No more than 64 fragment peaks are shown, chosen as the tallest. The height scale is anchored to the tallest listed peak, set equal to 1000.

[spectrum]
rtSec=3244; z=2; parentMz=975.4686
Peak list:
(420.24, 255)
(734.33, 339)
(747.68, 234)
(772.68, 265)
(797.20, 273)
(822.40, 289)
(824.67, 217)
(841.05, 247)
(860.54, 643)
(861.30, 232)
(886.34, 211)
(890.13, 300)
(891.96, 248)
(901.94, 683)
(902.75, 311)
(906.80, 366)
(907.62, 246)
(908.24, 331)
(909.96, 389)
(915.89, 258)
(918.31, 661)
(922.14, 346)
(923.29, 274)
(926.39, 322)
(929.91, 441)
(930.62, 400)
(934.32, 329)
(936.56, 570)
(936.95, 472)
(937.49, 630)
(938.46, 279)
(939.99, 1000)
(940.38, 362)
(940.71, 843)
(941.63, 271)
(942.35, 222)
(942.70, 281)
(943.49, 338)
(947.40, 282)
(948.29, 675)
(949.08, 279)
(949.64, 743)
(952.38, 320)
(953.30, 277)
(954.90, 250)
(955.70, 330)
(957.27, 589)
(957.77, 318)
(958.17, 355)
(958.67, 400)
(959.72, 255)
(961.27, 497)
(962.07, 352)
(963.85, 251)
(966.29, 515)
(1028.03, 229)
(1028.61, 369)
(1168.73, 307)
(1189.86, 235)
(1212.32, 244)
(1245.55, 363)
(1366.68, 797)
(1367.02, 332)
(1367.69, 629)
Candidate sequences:
1) FC[+57.0215]FEPTSFTVKADSVSK, 90%
PTMs: carbamidomethylation on C2 | Elemental formula: C88H132N20O28S | Monoisotopic mass: 1948.9241 Da | Share of listed intensity explained: 14% | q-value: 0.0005 | Measured neutral mass: 1948.923 Da
Peaks accounted for:
420.24,y4+
734.33,y7+
822.40,y15++
901.94,y16++
934.32,y9+
966.29,precursor-H2O++
1168.73,y11+
1366.68,y13+

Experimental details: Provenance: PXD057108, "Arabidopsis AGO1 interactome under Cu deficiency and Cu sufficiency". Sample organism: Arabidopsis thaliana. Sample conditions: strain: Col-0; material: seedlings; time: 12 days growth; extract: Strep-Tactin affinity purification of TST-AGO1 complexes. Proteolysis: trypsin. Mass spectrometer: Orbitrap Fusion. Fragmentation method: CID. The fragment scans are low resolution (about ±0.5 m/z).